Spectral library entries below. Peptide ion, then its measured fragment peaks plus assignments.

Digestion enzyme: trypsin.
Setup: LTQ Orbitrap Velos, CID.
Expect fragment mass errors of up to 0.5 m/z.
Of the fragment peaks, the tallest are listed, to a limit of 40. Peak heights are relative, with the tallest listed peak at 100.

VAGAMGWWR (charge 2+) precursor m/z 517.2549
- 863.44 / 100 "y7"
- 604.34 / 84 "y4"
- 735.39 / 66 "y5"
- 505.40 / 54
- 510.74 / 35
- 430.17 / 30 "b5"
- 508.10 / 30 "prec-H2O 2+"
- 864.44 / 23 "y7 isotope"
- 499.32 / 18
- 504.68 / 16
- 736.36 / 15 "y5 isotope"
- 299.13 / 15 "b4"
- 402.25 / 15 "a5"
- 605.29 / 14 "y4 isotope"
- 361.18 / 14 "y2"
- 673.29 / 13 "b7"
- 547.33 / 13 "y3"
- 432.28 / 13 "y7 2+"
- 271.12 / 12
- 934.47 / 12 "y8"
- 806.44 / 12 "y6"
- 171.04 / 10 "b2"
- 500.23 / 9
- 228.08 / 9 "b3"
- 617.63 / 9
- 645.24 / 9
- 403.51 / 8
- 467.57 / 8
- 545.64 / 8
- 508.85 / 8
- 487.28 / 8 "b6"
- 354.27 / 7
- 548.51 / 6 "y3 isotope"
- 460.37 / 6
- 459.22 / 6 "a6"
- 472.64 / 5
- 593.92 / 5
- 606.29 / 5
- 473.32 / 5
- 331.04 / 5
Certainty: firm